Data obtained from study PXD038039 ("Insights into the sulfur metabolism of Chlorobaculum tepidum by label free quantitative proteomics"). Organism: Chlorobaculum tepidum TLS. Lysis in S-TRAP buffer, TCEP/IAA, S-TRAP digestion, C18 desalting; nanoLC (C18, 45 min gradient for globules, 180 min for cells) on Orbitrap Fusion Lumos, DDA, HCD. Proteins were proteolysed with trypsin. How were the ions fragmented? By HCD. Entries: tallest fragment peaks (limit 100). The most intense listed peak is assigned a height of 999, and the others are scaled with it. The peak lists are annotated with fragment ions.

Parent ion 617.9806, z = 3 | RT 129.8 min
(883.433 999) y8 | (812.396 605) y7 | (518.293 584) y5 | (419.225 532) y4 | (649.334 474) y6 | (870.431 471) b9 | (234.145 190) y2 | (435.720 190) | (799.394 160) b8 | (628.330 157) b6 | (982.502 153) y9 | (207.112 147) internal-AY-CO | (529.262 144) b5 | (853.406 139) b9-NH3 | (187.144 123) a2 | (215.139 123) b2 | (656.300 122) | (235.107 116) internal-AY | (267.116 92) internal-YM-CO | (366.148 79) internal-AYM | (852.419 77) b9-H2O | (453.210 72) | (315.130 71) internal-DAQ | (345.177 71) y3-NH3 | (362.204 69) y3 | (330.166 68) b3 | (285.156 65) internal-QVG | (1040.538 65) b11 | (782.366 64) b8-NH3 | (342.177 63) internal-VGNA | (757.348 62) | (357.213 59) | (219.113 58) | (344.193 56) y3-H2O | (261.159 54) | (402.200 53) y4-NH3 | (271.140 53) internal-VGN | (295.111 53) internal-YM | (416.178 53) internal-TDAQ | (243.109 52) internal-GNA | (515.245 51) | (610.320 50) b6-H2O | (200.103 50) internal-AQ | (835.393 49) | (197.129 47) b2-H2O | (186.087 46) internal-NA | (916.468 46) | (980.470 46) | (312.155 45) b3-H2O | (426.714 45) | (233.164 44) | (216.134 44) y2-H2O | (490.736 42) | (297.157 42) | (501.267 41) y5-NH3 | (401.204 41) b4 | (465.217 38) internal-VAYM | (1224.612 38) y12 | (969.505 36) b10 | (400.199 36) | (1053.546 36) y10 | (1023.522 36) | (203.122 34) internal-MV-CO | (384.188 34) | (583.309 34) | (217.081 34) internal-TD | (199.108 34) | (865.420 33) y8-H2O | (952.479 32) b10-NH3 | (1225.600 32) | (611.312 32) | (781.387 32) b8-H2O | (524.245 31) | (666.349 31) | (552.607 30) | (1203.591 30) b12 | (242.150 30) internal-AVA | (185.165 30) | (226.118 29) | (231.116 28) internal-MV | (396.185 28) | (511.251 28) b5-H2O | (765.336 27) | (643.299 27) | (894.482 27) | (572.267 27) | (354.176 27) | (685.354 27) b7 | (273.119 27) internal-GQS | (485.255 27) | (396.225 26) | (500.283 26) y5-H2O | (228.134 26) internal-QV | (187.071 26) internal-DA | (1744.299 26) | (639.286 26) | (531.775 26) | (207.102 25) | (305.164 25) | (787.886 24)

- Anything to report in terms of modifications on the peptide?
  No modification to report.

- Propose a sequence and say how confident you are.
  LTDAQVGNAVAYMVGQSK 99%

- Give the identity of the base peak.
  The signal at m/z 883.433 is annotated y8: the last 8 residues (AYMVGQSK), charge 1+.

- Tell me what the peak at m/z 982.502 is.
  The signal at m/z 982.502 is annotated y9: the last 9 residues (VAYMVGQSK), charge 1+.

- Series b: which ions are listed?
  b2, b3, b4, b5, b6, b7, b8, b9, b10, b11 and b12.

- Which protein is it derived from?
  Cytochrome c-555 (CT0075, Q8KG93), residues 91 to 108.